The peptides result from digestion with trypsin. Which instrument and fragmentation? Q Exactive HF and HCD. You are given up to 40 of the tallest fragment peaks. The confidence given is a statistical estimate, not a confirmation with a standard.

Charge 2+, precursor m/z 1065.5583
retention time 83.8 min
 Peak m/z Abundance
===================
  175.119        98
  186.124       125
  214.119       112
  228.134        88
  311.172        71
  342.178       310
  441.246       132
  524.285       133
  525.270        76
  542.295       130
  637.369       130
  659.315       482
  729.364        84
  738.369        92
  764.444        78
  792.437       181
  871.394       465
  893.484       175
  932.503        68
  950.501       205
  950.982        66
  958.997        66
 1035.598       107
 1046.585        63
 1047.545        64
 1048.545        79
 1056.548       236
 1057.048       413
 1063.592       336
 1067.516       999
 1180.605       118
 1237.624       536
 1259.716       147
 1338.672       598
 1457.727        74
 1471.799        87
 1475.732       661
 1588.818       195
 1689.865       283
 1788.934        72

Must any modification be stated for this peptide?
No.

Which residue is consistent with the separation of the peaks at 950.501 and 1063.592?
The gap equals 113.091 and corresponds to leucine or isoleucine (L/I), which has a residue mass of 113.084.

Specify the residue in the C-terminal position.
Arginine (R).

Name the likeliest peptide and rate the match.
NVQVTLHTGLPVPDFYSSR (0.99)

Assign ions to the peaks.
175.12 → y1
659.32 → y5
871.39 → y7
1067.52 → y9
1180.61 → y10
1237.62 → y11
1338.67 → y12
1475.73 → y13
738.37 → y13++
1588.82 → y14
1689.87 → y15
1788.93 → y16
959.00 → y17++
214.12 → b2
342.18 → b3
441.25 → b4
542.30 → b5
792.44 → b7
893.48 → b8
950.50 → b9
1063.59 → b10
1259.72 → b12
1471.80 → b14
1457.73 → y13-H2O
729.36 → y13-H2O++
524.29 → b5-H2O
525.27 → b5-NH3
637.37 → b6-H2O
932.50 → b9-H2O
186.12 → a2
764.44 → a7
1035.60 → a10
1056.55 → p-H2O++
1057.05 → p-NH3++
228.13 → int. VQ

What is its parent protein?
E3 ubiquitin-protein ligase TRIM9 (TRIM9, Q9C026), residues 688 to 706.

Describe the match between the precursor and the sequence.
We calculate m/z 1065.5526, so the error is +5.4 ppm.

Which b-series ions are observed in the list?
b2, b3, b4, b5, b7, b8, b9, b10, b12 and b14.